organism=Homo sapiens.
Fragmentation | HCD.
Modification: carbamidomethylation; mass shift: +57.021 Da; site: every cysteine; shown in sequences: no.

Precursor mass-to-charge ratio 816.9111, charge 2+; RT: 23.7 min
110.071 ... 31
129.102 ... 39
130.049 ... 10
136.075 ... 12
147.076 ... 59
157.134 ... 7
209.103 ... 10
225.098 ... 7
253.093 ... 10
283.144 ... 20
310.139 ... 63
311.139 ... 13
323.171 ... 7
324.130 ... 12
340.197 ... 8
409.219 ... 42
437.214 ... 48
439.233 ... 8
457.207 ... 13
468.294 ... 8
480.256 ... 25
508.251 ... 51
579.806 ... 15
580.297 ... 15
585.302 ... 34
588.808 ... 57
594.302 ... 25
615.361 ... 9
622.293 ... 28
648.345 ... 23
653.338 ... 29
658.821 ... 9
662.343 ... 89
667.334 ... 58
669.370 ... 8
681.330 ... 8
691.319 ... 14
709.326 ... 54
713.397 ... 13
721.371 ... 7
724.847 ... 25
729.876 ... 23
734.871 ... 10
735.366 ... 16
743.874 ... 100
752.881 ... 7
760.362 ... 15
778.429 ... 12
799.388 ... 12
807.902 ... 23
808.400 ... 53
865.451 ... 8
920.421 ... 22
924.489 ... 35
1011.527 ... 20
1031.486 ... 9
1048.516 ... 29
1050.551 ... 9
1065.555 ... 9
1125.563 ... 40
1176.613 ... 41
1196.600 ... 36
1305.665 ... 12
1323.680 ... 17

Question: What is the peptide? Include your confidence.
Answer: LADHANSPNKKFYQ
Probability correct: 99%

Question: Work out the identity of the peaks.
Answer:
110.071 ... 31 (immonium H)
129.102 ... 39 (none)
130.049 ... 10 (y1-NH3)
136.075 ... 12 (immonium Y)
147.076 ... 59 (y1)
157.134 ... 7 (a2)
209.103 ... 10 (int HA)
225.098 ... 7 (int DH-CO)
253.093 ... 10 (int DH)
283.144 ... 20 (int FY-CO)
310.139 ... 63 (y2)
311.139 ... 13 (int FY)
323.171 ... 7 (none)
324.130 ... 12 (int ADH)
340.197 ... 8 (int PNK)
409.219 ... 42 (a4)
437.214 ... 48 (b4)
439.233 ... 8 (int KFY)
457.207 ... 13 (y3)
468.294 ... 8 (int PNKK)
480.256 ... 25 (a5)
508.251 ... 51 (b5)
579.806 ... 15 (b11-H2O²⁺)
580.297 ... 15 (b11-NH3²⁺)
585.302 ... 34 (y4)
588.808 ... 57 (b11²⁺)
594.302 ... 25 (a6)
615.361 ... 9 (int PNKKF)
622.293 ... 28 (b6)
648.345 ... 23 (none)
653.338 ... 29 (b12-H2O²⁺)
658.821 ... 9 (y11-NH3²⁺)
662.343 ... 89 (b12²⁺)
667.334 ... 58 (y11²⁺)
669.370 ... 8 (none)
681.330 ... 8 (a7)
691.319 ... 14 (b7-H2O)
709.326 ... 54 (b7)
713.397 ... 13 (y5)
721.371 ... 7 (none)
724.847 ... 25 (y12²⁺)
729.876 ... 23 (none)
734.871 ... 10 (b13-H2O²⁺)
735.366 ... 16 (b13-NH3²⁺)
743.874 ... 100 (b13²⁺)
752.881 ... 7 (none)
760.362 ... 15 (y13²⁺)
778.429 ... 12 (none)
799.388 ... 12 (none)
807.902 ... 23 (parent-H2O²⁺)
808.400 ... 53 (parent-NH3²⁺)
865.451 ... 8 (none)
920.421 ... 22 (b9)
924.489 ... 35 (y7)
1011.527 ... 20 (y8)
1031.486 ... 9 (b10-NH3)
1048.516 ... 29 (b10)
1050.551 ... 9 (none)
1065.555 ... 9 (none)
1125.563 ... 40 (y9)
1176.613 ... 41 (b11)
1196.600 ... 36 (y10)
1305.665 ... 12 (b12-H2O)
1323.680 ... 17 (b12)

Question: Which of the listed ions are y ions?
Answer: y1, y2, y3, y4, y5, y7, y8, y9, y10, y11, y12 and y13.

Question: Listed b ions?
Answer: b4, b5, b6, b7, b9, b10, b11, b12 and b13.

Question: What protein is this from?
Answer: Trifunctional enzyme subunit alpha, mitochondrial (HADHA, P40939), residues 750 to 763.

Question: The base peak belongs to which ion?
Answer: Identity of m/z 743.874: b13²⁺ - the first 13 residues (LADHANSPNKKFY), charge 2+.